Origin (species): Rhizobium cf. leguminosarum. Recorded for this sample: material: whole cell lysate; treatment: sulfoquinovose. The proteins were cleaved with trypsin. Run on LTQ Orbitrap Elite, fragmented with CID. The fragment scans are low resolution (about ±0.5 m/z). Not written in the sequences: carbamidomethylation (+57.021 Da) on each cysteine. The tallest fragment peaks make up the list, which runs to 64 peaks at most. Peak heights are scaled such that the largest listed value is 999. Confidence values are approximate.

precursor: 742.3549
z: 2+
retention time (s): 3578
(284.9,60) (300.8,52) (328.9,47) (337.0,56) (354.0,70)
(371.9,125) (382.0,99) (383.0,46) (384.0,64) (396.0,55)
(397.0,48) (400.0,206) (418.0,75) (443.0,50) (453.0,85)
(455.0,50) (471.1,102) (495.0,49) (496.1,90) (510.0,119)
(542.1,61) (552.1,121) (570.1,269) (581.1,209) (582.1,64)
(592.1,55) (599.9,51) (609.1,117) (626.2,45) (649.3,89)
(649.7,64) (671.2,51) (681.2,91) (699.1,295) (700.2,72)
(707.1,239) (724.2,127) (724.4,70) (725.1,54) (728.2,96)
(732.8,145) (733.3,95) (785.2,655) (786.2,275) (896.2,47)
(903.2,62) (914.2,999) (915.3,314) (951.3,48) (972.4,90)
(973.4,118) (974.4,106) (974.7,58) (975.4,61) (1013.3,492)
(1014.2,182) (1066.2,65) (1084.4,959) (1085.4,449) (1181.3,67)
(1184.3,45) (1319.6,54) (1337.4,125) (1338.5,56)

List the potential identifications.
ADGGVAVEGFYDGVK
Conf.: firm, 99%
Runners-up: -

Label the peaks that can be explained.
300.8 b4+ | 371.9 a5+ | 382.0 b5-H2O+ | 384.0 y7-H2O++ | 400.0 b5+ | 418.0 y4+ | 443.0 a6+ | 453.0 b6-H2O+ | 471.1 b6+ | 542.1 a7+ | 552.1 b7-H2O+ | 570.1 b7+ | 581.1 y5+ | 582.1 y5+ isotope | 592.1 y11++ | 649.3 y13++ | 671.2 a8+ | 681.2 b8-H2O+ | 699.1 b8+ | 700.2 b8+ isotope | 707.1 y14++ | 728.2 y6+ | 733.3 parent-H2O++ | 785.2 y7+ | 786.2 y7+ isotope | 896.2 y8-H2O+ | 903.2 b10+ | 914.2 y8+ | 915.3 y8+ isotope | 1013.3 y9+ | 1014.2 y9+ isotope | 1084.4 y10+ | 1085.4 y10+ isotope | 1181.3 b12+ | 1319.6 b14-H2O+ | 1337.4 b14+ | 1338.5 b14+ isotope

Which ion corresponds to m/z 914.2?
m/z 914.2 is due to y8+, that is, the last 8 residues (EGFYDGVK), charge 1+.

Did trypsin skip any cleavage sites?
No, none.

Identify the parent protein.
Peptidase M20 dimerisation domain-containing protein (A4A59_04215, A0A154IA90, Rhizobium leguminosarum), residues 249 to 263 (other genes whose proteins hold it: 15).